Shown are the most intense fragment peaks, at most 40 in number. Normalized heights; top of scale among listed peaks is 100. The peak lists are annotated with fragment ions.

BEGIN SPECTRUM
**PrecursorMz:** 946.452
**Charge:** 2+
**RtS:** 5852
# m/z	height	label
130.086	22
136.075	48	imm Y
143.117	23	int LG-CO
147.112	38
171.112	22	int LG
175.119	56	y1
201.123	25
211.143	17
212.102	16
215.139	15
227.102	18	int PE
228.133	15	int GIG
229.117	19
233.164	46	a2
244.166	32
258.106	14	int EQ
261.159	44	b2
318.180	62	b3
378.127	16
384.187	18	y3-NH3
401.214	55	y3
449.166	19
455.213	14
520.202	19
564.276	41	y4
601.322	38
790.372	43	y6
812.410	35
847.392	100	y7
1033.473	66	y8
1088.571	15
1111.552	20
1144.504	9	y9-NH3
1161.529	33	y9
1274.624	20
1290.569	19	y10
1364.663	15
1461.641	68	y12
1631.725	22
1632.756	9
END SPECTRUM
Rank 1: FLGIGNEQWGPEYPER
Posterior probability: 0.99
Bond coverage: 11 of 15; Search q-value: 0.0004; Neutral mass: 1890.889 Da; Order not shown by the fragments: F1-L2, G5-N6, P11-E12, P14-E15

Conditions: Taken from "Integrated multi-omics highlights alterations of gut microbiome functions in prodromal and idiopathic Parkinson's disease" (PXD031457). Conditions of this sample: organism: human gut metagenome; material: feces. Cleavage enzyme: trypsin. Mass spectrometer: Q Exactive HF.